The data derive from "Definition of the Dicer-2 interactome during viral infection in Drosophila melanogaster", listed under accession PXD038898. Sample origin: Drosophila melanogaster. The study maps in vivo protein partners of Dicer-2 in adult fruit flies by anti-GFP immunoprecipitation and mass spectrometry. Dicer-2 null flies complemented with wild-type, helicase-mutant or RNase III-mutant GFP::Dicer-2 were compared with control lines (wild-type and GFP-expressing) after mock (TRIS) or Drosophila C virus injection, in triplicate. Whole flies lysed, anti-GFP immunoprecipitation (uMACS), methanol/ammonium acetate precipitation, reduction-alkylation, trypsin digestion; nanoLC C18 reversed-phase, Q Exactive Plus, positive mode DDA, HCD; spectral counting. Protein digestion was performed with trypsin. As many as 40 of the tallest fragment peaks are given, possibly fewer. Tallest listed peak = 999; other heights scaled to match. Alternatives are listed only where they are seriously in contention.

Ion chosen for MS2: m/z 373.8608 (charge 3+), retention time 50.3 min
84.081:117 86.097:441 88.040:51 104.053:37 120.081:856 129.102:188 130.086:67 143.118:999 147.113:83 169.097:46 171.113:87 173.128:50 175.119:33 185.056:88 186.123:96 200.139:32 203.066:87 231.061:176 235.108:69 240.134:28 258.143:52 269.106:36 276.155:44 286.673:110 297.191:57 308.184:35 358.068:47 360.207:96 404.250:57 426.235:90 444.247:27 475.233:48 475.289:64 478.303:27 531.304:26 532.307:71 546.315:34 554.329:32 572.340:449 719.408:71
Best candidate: GLDDFPAKEK, 99%
Cleavages seen: 7 of 9
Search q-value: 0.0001
Neutral mass: 1118.561 Da
Order not fixed by the main ion series: G1-L2
Explained peaks:
84.081 117 imm. K-17
86.097 441 imm. L/I
88.040 51 imm. D
104.053 37 unknown
120.081 856 imm. F
129.102 188 y1-18
130.086 67 y1-17
143.118 999 a2
147.113 83 y1
169.097 46 internal-PA
171.113 87 b2
173.128 50 unknown
175.119 33 unknown
185.056 88 unknown
186.123 96 unknown
200.139 32 internal-AK
203.066 87 internal-DD-28
231.061 176 internal-DD
235.108 69 unknown
240.134 28 unknown
258.143 52 a3
269.106 36 unknown
276.155 44 y2
286.673 110 y5^2+
297.191 57 internal-PAK
308.184 35 unknown
358.068 47 unknown
360.207 96 y6^2+
404.250 57 y3
426.235 90 internal-PAKE
444.247 27 unknown
475.233 48 y8^2+
475.289 64 y4
478.303 27 unknown
531.304 26 unknown
532.307 71 unknown
546.315 34 unknown
554.329 32 y5-18
572.340 449 y5
719.408 71 y6